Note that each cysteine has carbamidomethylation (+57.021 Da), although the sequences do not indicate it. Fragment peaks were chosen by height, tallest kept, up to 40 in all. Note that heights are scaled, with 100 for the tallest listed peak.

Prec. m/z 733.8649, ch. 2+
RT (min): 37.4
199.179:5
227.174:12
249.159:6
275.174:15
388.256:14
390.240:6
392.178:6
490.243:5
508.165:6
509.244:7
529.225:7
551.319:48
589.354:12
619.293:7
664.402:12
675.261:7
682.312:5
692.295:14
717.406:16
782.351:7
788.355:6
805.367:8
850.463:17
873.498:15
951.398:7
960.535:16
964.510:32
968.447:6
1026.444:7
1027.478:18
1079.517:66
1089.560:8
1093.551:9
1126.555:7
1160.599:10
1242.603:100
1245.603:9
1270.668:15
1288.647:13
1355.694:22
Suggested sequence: LNNVLMYEVEDK
Confidence: 0.90
Other contenders: none in contention
Modified residues: none | Formula: C64H103N15O22S | Theoretical neutral mass: 1465.7123 Da | Precursor mass error: +2.0 ppm | Matched intensity: 3% | Cleavages seen: 3 of 11 | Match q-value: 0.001 | Taxon: Flavobacterium johnsoniae | Measured neutral mass: 1465.715 Da | Residues the ladder does not order: L1-M6, V9-K12
Peak assignments:
199.179:5 "?"
227.174:12 "?"
249.159:6 "?"
275.174:15 "?"
388.256:14 "?"
390.240:6 "?"
392.178:6 "?"
490.243:5 "y4"
508.165:6 "?"
509.244:7 "?"
529.225:7 "?"
551.319:48 "?"
589.354:12 "?"
619.293:7 "y5"
664.402:12 "?"
675.261:7 "?"
682.312:5 "?"
692.295:14 "?"
717.406:16 "?"
782.351:7 "y6"
788.355:6 "?"
805.367:8 "?"
850.463:17 "?"
873.498:15 "?"
951.398:7 "?"
960.535:16 "?"
964.510:32 "?"
968.447:6 "?"
1026.444:7 "?"
1027.478:18 "?"
1079.517:66 "?"
1089.560:8 "?"
1093.551:9 "?"
1126.555:7 "?"
1160.599:10 "?"
1242.603:100 "?"
1245.603:9 "?"
1270.668:15 "?"
1288.647:13 "?"
1355.694:22 "?"

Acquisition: Biological source: Flavobacterium johnsoniae. Peptides were generated by digestion with trypsin. Spectrometer: timsTOF Pro.